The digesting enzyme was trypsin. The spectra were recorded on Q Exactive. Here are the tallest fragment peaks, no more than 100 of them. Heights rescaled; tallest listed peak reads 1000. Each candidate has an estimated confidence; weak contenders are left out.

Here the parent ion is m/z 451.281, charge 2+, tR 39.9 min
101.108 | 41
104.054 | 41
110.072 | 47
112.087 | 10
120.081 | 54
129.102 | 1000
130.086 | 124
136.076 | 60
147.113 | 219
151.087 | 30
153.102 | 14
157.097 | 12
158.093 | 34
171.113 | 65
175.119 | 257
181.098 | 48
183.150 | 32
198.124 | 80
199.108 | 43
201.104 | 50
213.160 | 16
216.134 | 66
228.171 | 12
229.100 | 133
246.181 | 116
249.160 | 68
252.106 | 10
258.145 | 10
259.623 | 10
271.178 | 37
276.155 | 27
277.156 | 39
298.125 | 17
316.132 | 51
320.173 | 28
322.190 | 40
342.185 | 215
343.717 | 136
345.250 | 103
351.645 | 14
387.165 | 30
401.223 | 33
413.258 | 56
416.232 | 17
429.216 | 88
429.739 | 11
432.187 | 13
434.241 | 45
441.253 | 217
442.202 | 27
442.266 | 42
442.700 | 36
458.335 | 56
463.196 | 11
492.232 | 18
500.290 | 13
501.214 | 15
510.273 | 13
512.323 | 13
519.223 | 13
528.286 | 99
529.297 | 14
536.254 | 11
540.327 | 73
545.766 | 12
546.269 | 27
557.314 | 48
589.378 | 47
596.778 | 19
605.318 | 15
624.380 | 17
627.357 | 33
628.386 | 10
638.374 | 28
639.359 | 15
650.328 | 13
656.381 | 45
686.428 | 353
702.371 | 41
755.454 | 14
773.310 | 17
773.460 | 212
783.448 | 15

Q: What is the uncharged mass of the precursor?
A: With 1.00728 as the proton mass, (m/z − 1.00728) × 2 = 900.547 Da.

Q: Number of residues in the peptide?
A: 8 amino acid residues.

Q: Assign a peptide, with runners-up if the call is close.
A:
1. KSPMIVVK, firm, 99%

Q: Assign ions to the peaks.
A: {"101.108": "a1", "104.054": "imm(M)", "129.102": "y1-H2O", "130.086": "y1-NH3", "147.113": "y1", "198.124": "b2-H2O", "199.108": "b2-NH3", "216.134": "b2", "228.171": "y2-H2O", "246.181": "y2", "298.125": "internal SPM-H2O", "316.132": "internal SPM", "342.185": "internal PMI", "343.717": "y6^2", "345.250": "y3", "429.216": "internal SPMI", "441.253": "internal PMIV", "458.335": "y4", "557.314": "b5", "589.378": "y5", "628.386": "a6", "638.374": "b6-H2O", "639.359": "b6-NH3", "656.381": "b6", "686.428": "y6", "755.454": "b7", "773.460": "y7"}

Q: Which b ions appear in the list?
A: b2, b5, b6 and b7.